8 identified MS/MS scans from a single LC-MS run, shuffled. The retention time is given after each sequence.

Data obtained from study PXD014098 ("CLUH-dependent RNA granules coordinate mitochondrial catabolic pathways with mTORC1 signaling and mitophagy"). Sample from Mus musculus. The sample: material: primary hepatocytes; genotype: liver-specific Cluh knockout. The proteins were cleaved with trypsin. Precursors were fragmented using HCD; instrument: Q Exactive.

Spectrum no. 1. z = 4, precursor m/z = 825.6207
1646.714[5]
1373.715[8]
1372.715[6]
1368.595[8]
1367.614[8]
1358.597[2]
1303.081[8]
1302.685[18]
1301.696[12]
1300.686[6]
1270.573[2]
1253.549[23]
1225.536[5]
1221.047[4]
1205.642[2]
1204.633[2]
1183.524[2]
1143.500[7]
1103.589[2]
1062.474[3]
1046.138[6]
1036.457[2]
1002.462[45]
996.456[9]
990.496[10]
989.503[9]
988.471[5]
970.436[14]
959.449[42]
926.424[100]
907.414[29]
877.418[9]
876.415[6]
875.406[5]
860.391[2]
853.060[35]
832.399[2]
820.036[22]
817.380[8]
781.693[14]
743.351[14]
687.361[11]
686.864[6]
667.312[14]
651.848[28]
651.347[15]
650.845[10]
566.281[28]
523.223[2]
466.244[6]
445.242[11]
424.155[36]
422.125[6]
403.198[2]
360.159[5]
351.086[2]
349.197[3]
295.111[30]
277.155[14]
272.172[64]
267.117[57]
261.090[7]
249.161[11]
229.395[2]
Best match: YMEVGYVDDTEFVRFDSDAENPRYEPR
Reliability: 0.99
Annotation: {"y2": 272.172, "y7(2+)": 466.244, "y9(2+)": 566.281, "y11(2+)": 667.312, "y14(2+)": 876.415, "y18(3+)": 743.351, "y19(3+)": 781.693, "y20(3+)": 820.036, "y21(3+)": 853.060, "y22(3+)": 907.414, "y24(3+)": 959.449, "y25(3+)": 1002.462, "y26(3+)": 1046.138, "b2": 295.111, "b3": 424.155, "b4": 523.223, "b15(2+)": 926.424, "b23(2+)": 1368.595, "y20-NH3(2+)": 1221.047, "y21-NH3(2+)": 1270.573, "a2": 267.117, "int. ME": 261.090, "int. MEV": 360.159}
Eluted at 147.0 min

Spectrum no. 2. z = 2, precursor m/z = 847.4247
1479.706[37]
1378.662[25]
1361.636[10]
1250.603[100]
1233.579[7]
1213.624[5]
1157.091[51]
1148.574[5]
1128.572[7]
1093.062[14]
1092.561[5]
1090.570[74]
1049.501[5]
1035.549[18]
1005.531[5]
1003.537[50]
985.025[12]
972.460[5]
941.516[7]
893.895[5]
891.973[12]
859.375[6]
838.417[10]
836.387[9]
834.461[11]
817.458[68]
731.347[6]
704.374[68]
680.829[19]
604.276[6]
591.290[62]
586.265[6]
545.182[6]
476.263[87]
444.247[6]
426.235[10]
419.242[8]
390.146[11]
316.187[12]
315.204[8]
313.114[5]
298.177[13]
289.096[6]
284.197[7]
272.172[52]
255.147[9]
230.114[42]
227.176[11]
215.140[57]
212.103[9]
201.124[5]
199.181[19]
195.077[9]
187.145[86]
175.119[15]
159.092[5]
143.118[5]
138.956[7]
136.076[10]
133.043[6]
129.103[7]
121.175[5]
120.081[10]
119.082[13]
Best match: TLTQC(cam)SWLLDGFPR
Reliability: 0.99
Annotation: {"y1": 175.119, "y2": 272.172, "y3": 419.242, "y4": 476.263, "y5": 591.290, "y6": 704.374, "y7": 817.458, "y8": 1003.537, "y9": 1090.570, "y10": 1250.603, "y11": 1378.662, "y12": 1479.706, "b2": 215.140, "b3": 316.187, "b4": 444.247, "b5": 604.276, "y2-NH3": 255.147, "y10-NH3": 1233.579, "y11-NH3": 1361.636, "y11-H2O(2+)": 680.829, "y12-H2O(2+)": 731.347, "b3-H2O": 298.177, "b4-H2O": 426.235, "b5-H2O": 586.265, "b7-H2O": 859.375, "b8-H2O": 972.460, "a2": 187.145, "precursor-H2O(2+)": 838.417, "int. LL-CO": 199.181, "int. TQ-H2O": 212.103, "int. LL": 227.176, "int. TQ": 230.114, "int. QC(cam)": 289.096, "int. TQC(cam)": 390.146, "imm. F": 120.081, "imm. C(cam)": 133.043, "imm. W": 159.092}
Eluted at 178.2 min

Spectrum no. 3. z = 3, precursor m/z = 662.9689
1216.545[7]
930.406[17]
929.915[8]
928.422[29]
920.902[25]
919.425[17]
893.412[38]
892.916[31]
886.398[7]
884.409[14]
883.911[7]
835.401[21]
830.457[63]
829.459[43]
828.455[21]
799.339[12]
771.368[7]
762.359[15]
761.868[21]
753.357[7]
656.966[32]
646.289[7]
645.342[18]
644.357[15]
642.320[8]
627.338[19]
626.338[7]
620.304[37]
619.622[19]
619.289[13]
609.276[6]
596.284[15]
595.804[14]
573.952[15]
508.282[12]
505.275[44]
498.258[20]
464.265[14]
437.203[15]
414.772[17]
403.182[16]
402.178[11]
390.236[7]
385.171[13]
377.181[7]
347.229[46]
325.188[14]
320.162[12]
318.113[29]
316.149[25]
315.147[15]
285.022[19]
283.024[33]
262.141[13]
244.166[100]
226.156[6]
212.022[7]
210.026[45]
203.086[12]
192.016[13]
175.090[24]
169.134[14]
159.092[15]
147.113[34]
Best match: MADFHKEELDEHDKDK
Reliability: 0.99
Annotation: {"y1": 147.113, "y2": 262.141, "y3": 390.236, "y4": 505.275, "y5": 642.320, "y6": 771.368, "y7": 886.398, "y12(2+)": 761.868, "y13(2+)": 835.401, "y14(2+)": 892.916, "y15(2+)": 928.422, "y15(3+)": 619.289, "b2": 203.086, "b3": 318.113, "b10": 1216.545, "b13(2+)": 799.339, "b15(2+)": 920.902, "y6-H2O": 753.357, "y6-H2O(2+)": 377.181, "y14-H2O(2+)": 883.911, "y14-NH3(2+)": 884.409, "y15-H2O(2+)": 919.425, "a2": 175.090, "precursor-H2O(3+)": 656.966, "y15(3+) M+1": 619.622, "y14(2+) M+1": 893.412}
Eluted at 36.6 min

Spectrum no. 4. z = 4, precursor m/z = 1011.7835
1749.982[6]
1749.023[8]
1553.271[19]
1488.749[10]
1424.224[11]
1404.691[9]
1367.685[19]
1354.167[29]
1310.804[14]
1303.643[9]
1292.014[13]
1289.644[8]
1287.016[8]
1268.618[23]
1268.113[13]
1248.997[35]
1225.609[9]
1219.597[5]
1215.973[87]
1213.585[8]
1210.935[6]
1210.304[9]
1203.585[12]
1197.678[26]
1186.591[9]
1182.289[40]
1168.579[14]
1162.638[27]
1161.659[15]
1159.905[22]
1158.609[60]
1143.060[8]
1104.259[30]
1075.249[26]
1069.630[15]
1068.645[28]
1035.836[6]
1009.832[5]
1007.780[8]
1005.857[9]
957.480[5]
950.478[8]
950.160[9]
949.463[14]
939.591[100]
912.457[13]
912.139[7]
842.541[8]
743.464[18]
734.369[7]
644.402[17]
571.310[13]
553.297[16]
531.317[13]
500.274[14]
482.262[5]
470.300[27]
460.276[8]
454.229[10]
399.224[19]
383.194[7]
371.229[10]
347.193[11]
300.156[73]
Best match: GLEVTAYSPLGSSDRAWRHPDEPVLLEEPVVLALAEK
Reliability: 0.99
Annotation: {"y3": 347.193, "y4": 460.276, "y5": 531.317, "y6": 644.402, "y7": 743.464, "y8": 842.541, "y9": 939.591, "y9(2+)": 470.300, "y10": 1068.645, "y11": 1197.678, "y16": 1749.023, "y29(3+)": 1075.249, "y30(3+)": 1104.259, "y31(3+)": 1158.609, "y32(3+)": 1182.289, "y33(3+)": 1215.973, "y34(3+)": 1248.997, "y35(3+)": 1292.014, "b3": 300.156, "b4": 399.224, "b5": 500.274, "b6": 571.310, "b7": 734.369, "b25(2+)": 1367.685, "b25(3+)": 912.139, "b26(2+)": 1424.224, "b27(2+)": 1488.749, "b28(2+)": 1553.271, "b5-H2O": 482.262, "b6-H2O": 553.297, "a4": 371.229}
Eluted at 207.7 min

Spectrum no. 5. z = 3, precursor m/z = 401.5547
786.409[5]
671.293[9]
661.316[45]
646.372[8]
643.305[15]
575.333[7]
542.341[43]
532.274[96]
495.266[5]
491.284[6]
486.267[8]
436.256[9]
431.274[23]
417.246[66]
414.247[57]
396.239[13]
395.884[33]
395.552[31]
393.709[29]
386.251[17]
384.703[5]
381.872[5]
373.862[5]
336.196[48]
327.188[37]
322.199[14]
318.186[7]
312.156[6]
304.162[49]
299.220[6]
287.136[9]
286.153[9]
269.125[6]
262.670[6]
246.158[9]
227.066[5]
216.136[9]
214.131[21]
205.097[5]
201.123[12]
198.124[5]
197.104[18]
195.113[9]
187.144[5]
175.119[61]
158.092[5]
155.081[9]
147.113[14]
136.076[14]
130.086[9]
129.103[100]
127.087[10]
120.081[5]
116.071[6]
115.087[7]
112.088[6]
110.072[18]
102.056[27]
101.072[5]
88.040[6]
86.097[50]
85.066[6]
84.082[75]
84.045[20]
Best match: GRLSKEDIER
Reliability: 0.99
Annotation: {"y1": 175.119, "y2": 304.162, "y3": 417.246, "y4": 532.274, "y5": 661.316, "y8(2+)": 495.266, "b2": 214.131, "b4": 414.247, "b5": 542.341, "b6(2+)": 336.196, "b7": 786.409, "b7(2+)": 393.709, "y1-NH3": 158.092, "y2-H2O": 286.153, "y2-NH3": 287.136, "y5-H2O": 643.305, "y8-H2O(2+)": 486.267, "b2-NH3": 197.104, "b4-H2O": 396.239, "b5-H2O(2+)": 262.670, "b6-H2O(2+)": 327.188, "b7-H2O(2+)": 384.703, "a3": 299.220, "a4": 386.251, "precursor-H2O(3+)": 395.552, "precursor-NH3(3+)": 395.884, "int. SK-H2O": 198.124, "int. LS": 201.123, "int. SK": 216.136, "imm. E-H2O": 84.045, "imm. K-NH3": 84.082, "imm. L/I": 86.097, "imm. D": 88.040, "imm. E": 102.056, "imm. R-NH3": 112.088}
Eluted at 22.7 min

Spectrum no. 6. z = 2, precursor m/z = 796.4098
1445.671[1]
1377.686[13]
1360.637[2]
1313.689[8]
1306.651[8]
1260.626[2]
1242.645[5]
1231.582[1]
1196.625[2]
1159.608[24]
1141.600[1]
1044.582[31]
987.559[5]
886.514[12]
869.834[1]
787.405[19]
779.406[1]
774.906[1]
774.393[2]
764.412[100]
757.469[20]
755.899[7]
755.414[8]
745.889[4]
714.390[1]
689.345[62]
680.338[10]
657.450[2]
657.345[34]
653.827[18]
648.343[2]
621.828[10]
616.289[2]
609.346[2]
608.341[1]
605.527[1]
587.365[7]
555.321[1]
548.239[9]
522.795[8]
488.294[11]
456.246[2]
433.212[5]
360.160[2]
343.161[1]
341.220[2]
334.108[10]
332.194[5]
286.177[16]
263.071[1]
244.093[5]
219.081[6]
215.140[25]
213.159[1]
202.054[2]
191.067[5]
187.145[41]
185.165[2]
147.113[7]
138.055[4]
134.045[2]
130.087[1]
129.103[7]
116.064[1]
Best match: TIAM(ox)DGTEGLVRGQK
Reliability: 0.99
Annotation: {"y1": 147.113, "y3": 332.194, "y4": 488.294, "y5": 587.365, "y7": 757.469, "y8": 886.514, "y9": 987.559, "y10": 1044.582, "y10(2+)": 522.795, "y11": 1159.608, "y12": 1306.651, "y12(2+)": 653.827, "y13": 1377.686, "y13(2+)": 689.345, "y14(2+)": 745.889, "b2": 215.140, "b3": 286.177, "b4": 433.212, "b5": 548.239, "b12": 1260.626, "y1-H2O": 129.103, "y1-NH3": 130.087, "y11-H2O": 1141.600, "y12-CH4SO": 1242.645, "y12-CH4SO(2+)": 621.828, "y13-CH4SO": 1313.689, "y13-CH4SO(2+)": 657.345, "y13-H2O(2+)": 680.338, "b12-CH4SO": 1196.625, "a2": 187.145, "precursor-CH4SO(2+)": 764.412, "precursor-H2O(2+)": 787.405, "int. LV-CO": 185.165, "int. LV": 213.159, "int. AM(ox)": 219.081, "int. M(ox)D": 263.071, "int. AM(ox)D": 334.108}
Eluted at 57.3 min

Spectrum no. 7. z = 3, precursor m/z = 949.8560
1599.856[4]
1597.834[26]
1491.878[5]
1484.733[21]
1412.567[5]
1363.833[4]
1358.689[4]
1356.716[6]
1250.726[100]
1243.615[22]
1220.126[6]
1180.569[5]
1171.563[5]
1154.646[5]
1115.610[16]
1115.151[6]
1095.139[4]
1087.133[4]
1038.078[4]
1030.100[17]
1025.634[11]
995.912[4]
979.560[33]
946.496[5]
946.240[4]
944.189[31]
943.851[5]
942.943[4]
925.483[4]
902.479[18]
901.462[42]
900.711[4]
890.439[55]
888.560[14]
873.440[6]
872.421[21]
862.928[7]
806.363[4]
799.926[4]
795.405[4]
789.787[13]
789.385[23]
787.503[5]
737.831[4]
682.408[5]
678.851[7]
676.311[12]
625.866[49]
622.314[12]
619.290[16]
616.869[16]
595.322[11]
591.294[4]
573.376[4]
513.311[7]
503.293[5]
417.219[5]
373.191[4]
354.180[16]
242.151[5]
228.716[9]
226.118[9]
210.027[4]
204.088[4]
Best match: (pyro)-QLEQHGLTPQQIQIPQHTTLAIITR
Reliability: 0.99
Annotation: {"y5": 573.376, "y7": 787.503, "y8": 888.560, "y9": 1025.634, "y9(2+)": 513.311, "y11": 1250.726, "y11(2+)": 625.866, "y12": 1363.833, "y12(2+)": 682.408, "y13": 1491.878, "y17(2+)": 979.560, "y18(2+)": 1030.100, "y20(2+)": 1115.151, "b5": 619.290, "b6": 676.311, "b7": 789.385, "b8": 890.439, "b11": 1243.615, "b11(2+)": 622.314, "b12": 1356.716, "b12(2+)": 678.851, "b13": 1484.733, "b14": 1597.834, "y11-H2O(2+)": 616.869, "b8-H2O": 872.421, "a5": 591.294, "precursor-H2O(3+)": 943.851, "precursor-NH3(3+)": 944.189, "int. PQ": 226.118, "int. QI": 242.151, "int. PQQ": 354.180, "int. PQQIQ": 595.322}
Eluted at 166.0 min

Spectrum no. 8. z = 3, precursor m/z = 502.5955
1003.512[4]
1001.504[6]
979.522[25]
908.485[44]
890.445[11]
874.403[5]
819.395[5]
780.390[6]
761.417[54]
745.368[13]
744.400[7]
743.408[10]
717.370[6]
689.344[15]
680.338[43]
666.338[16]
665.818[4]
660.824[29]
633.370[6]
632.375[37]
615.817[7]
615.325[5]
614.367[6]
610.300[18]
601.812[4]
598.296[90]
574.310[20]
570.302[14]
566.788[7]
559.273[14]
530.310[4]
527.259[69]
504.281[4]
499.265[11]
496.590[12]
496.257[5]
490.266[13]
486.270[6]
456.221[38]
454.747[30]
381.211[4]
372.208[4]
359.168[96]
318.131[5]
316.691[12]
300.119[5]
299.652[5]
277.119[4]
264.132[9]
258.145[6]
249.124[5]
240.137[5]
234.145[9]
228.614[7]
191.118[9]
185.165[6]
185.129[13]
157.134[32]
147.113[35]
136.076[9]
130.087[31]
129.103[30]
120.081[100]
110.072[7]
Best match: RSDPAAFESRLEK
Reliability: 0.99
Annotation: {"y1": 147.113, "y5": 632.375, "y5(2+)": 316.691, "y6": 761.417, "y6(2+)": 381.211, "y7": 908.485, "y7(2+)": 454.747, "y8": 979.522, "y8(2+)": 490.266, "y10(2+)": 574.310, "b3": 359.168, "b4": 456.221, "b4(2+)": 228.614, "b5": 527.259, "b5(2+)": 264.132, "b6": 598.296, "b6(2+)": 299.652, "b7": 745.368, "b8": 874.403, "b10(2+)": 559.273, "b11(2+)": 615.817, "b12(2+)": 680.338, "y1-H2O": 129.103, "y1-NH3": 130.087, "y2-H2O": 258.145, "y5-H2O": 614.367, "y6-H2O": 743.408, "y12-H2O(2+)": 666.338, "a5": 499.265, "a6": 570.302, "a7": 717.370, "precursor-H2O(3+)": 496.590, "int. PAA": 240.137, "int. FE-CO": 249.124, "int. FE": 277.119, "int. SDP": 300.119, "int. ESRL": 486.270, "imm. F": 120.081}
Eluted at 57.5 min